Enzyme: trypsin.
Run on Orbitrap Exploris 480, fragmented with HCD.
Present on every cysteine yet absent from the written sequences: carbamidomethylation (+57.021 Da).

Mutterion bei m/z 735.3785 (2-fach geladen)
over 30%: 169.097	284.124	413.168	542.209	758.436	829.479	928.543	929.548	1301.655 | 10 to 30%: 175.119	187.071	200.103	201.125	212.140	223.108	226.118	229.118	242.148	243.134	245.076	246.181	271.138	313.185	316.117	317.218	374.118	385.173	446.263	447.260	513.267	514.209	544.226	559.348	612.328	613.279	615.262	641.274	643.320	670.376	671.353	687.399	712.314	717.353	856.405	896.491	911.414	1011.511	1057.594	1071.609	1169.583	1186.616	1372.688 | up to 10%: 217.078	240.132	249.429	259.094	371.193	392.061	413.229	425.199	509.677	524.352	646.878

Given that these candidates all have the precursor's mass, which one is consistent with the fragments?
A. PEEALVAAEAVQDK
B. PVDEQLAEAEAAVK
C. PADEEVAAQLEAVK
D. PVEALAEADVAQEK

The answer is C, PADEEVAAQLEAVK.

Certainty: 0.99
Peak identities: y2+ at 246.181, y3+ at 317.218, y4+ at 446.263, y5+ at 559.348, y6+ at 687.399, y7+ at 758.436, y8+ at 829.479, y9+ at 928.543, y10+ at 1057.594, y11+ at 1186.616, y12+ at 1301.655, y13+ at 1372.688, b2+ at 169.097, b3+ at 284.124, b4+ at 413.168, b5+ at 542.209, b6+ at 641.274, b7+ at 712.314, b9+ at 911.414, y6-NH3+ at 670.376, y11-NH3+ at 1169.583, a4+ at 385.173, a6+ at 613.279, int AD at 187.071, int AQ at 200.103, int EV-CO at 201.125, int EV at 229.118, int QL at 242.148, int LE at 243.134, int DE at 245.076, int EE at 259.094, int AAQ at 271.138, int AQL at 313.185, int QLE at 371.193, int DEE at 374.118, y9+ isotope at 929.548